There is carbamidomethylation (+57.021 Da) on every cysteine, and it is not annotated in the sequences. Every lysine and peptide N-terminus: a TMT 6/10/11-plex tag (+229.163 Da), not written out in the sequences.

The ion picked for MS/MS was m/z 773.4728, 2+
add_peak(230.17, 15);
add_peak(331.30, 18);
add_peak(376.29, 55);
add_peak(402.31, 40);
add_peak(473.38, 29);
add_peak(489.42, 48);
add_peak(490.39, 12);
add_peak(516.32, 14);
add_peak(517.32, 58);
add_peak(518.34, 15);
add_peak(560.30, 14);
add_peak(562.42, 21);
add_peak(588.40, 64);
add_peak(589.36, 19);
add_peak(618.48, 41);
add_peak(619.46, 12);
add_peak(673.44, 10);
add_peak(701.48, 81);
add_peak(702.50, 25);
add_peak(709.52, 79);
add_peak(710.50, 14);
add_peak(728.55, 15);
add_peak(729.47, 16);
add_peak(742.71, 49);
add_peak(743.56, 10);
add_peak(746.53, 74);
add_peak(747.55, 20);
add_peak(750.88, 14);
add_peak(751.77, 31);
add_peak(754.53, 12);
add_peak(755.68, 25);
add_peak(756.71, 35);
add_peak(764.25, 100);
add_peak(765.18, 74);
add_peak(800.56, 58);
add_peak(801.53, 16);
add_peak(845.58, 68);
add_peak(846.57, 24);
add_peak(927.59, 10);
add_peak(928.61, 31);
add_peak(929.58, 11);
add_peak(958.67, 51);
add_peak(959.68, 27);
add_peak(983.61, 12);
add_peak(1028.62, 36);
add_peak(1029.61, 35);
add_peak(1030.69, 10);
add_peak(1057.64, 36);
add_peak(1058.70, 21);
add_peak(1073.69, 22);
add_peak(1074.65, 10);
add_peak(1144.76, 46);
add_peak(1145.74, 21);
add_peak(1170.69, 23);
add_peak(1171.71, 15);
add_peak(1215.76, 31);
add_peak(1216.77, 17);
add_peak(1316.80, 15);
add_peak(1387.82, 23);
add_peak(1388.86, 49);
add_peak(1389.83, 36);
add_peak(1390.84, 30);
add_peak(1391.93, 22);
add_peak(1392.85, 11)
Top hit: TAWLVQELK, 99%
Modified residues: only the fixed ones
Explained intensity: 59%
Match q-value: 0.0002
Precursor neutral mass: 1544.931 Da
Stretches of unproven order: none
Interpreted peaks:
add_peak(230.17, 15) (unassigned);
add_peak(331.30, 18) (b1);
add_peak(376.29, 55) (y1);
add_peak(402.31, 40) (b2);
add_peak(473.38, 29) (unassigned);
add_peak(489.42, 48) (y2);
add_peak(490.39, 12) (y2 isotope);
add_peak(516.32, 14) (unassigned);
add_peak(517.32, 58) (unassigned);
add_peak(518.34, 15) (unassigned);
add_peak(560.30, 14) (a3);
add_peak(562.42, 21) (unassigned);
add_peak(588.40, 64) (b3);
add_peak(589.36, 19) (b3 isotope);
add_peak(618.48, 41) (y3);
add_peak(619.46, 12) (y3 isotope);
add_peak(673.44, 10) (a4);
add_peak(701.48, 81) (b4);
add_peak(702.50, 25) (b4 isotope);
add_peak(709.52, 79) (unassigned);
add_peak(710.50, 14) (unassigned);
add_peak(728.55, 15) (y4-H2O);
add_peak(729.47, 16) (y4-NH3);
add_peak(742.71, 49) (unassigned);
add_peak(743.56, 10) (unassigned);
add_peak(746.53, 74) (y4);
add_peak(747.55, 20) (y4 isotope);
add_peak(750.88, 14) (unassigned);
add_peak(751.77, 31) (unassigned);
add_peak(754.53, 12) (unassigned);
add_peak(755.68, 25) (unassigned);
add_peak(756.71, 35) (unassigned);
add_peak(764.25, 100) (parent-H2O^2+);
add_peak(765.18, 74) (unassigned);
add_peak(800.56, 58) (b5);
add_peak(801.53, 16) (b5 isotope);
add_peak(845.58, 68) (y5);
add_peak(846.57, 24) (y5 isotope);
add_peak(927.59, 10) (unassigned);
add_peak(928.61, 31) (b6);
add_peak(929.58, 11) (b6 isotope);
add_peak(958.67, 51) (y6);
add_peak(959.68, 27) (y6 isotope);
add_peak(983.61, 12) (unassigned);
add_peak(1028.62, 36) (unassigned);
add_peak(1029.61, 35) (unassigned);
add_peak(1030.69, 10) (unassigned);
add_peak(1057.64, 36) (b7);
add_peak(1058.70, 21) (b7 isotope);
add_peak(1073.69, 22) (unassigned);
add_peak(1074.65, 10) (unassigned);
add_peak(1144.76, 46) (y7);
add_peak(1145.74, 21) (y7 isotope);
add_peak(1170.69, 23) (b8);
add_peak(1171.71, 15) (b8 isotope);
add_peak(1215.76, 31) (y8);
add_peak(1216.77, 17) (y8 isotope);
add_peak(1316.80, 15) (unassigned);
add_peak(1387.82, 23) (unassigned);
add_peak(1388.86, 49) (unassigned);
add_peak(1389.83, 36) (unassigned);
add_peak(1390.84, 30) (unassigned);
add_peak(1391.93, 22) (unassigned);
add_peak(1392.85, 11) (unassigned)

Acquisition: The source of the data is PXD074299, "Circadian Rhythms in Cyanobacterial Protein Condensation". The specimen is from Synechococcus elongatus PCC 7942 = FACHB-805. Recorded for this sample: strain: PCC 7942; time: dusk; extract: insoluble pellet fraction. Digestion protease: trypsin. Instrument: Orbitrap Fusion Lumos; fragmentation: CID. Fragments were measured at unit resolution, so match them within 0.5 m/z.